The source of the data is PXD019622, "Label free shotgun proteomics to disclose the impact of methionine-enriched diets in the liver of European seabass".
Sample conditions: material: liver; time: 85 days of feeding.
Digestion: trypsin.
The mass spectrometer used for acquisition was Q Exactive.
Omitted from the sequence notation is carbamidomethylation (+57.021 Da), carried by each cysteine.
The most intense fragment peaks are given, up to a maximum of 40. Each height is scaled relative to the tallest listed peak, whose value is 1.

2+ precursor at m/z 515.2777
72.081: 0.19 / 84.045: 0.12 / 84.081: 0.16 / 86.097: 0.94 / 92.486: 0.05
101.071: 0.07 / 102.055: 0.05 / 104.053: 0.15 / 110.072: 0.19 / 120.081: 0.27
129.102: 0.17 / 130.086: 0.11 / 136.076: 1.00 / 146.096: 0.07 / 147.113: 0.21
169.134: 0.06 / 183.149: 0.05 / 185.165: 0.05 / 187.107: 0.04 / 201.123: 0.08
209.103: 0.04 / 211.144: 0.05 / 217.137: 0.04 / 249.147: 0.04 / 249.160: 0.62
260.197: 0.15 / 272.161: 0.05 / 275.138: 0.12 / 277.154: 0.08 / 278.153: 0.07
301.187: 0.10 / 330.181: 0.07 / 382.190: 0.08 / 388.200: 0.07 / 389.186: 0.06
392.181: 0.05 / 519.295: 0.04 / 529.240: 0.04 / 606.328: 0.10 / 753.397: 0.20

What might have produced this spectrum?
YLFSLQMK
Estimated confidence: 99%

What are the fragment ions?
y1: 147.113
y2: 278.153
y4: 519.295
y5: 606.328
y6: 753.397
b2: 277.154
y1-H2O: 129.102
y1-NH3: 130.086
y3-H2O: 388.200
y3-NH3: 389.186
a2: 249.160
SL internal: 201.123
imm(Q-NH3): 84.045
imm(K-NH3): 84.081
imm(L/I): 86.097
imm(Q): 101.071
imm(M): 104.053
imm(F): 120.081
imm(Y): 136.076

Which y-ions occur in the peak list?
y1, y2, y4, y5 and y6.

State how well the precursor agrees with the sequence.
Against the calculated m/z of 515.2755, the error is +4.2 ppm.

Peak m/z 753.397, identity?
At m/z 753.397 the ion is y6, which denotes the last 6 residues (FSLQMK), charge 1+.